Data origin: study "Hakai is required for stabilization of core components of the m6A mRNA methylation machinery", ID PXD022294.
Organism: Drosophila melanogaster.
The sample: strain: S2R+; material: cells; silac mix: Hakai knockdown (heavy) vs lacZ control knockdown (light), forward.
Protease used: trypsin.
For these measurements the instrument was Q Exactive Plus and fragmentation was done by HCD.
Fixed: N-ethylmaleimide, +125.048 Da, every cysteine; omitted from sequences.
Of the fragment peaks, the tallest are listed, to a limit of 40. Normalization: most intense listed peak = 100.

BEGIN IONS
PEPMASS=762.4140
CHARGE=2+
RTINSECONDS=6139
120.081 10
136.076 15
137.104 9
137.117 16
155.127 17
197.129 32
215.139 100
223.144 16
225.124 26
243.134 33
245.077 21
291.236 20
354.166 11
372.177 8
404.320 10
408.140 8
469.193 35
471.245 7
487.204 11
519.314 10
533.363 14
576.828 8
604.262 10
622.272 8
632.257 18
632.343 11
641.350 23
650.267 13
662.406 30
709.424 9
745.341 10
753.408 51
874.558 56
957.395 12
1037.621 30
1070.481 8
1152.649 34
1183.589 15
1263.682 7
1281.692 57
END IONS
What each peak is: 155.127 y1+ +K[Label:13C(6)15N(2)], 291.236 y2+ +K[Label:13C(6)15N(2)], 404.320 y3+ +I, 533.363 y4+ +E, 662.406 y5+ +E, 874.558 y7+ +IV, 1037.621 y8+ +Y, 519.314 y8++, 1152.649 y9+ +D, 576.828 y9++, 1281.692 y10+ +E, 641.350 y10++, 243.134 b2+ +EI, 372.177 b3+ +E, 487.204 b4+ +D, 650.267 b5+ +Y, 137.117 y1-H2O+, 1263.682 y10-H2O+, 632.343 y10-H2O++, 225.124 b2-H2O+, 354.166 b3-H2O+, 469.193 b4-H2O+, 632.257 b5-H2O+, 745.341 b6-H2O+, 215.139 a2+, 622.272 a5+, 753.408 p-H2O++, 245.077 internal ED, 408.140 internal EDY, 471.245 internal IVEE, 136.076 immonium Y
Assignment: EIEDYIVEEIK[Label:13C(6)15N(2)]K[Label:13C(6)15N(2)]
Match confidence: 99%
Calculated mass: 1522.8101 Da
Precursor error: +2.2 ppm
Explained intensity: 85%
Bond coverage: 9 of 11
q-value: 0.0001
Protein's organism: Drosophila melanogaster
Observed mass: 1522.813 Da
Order taken from the database: E1-I2, I6-V7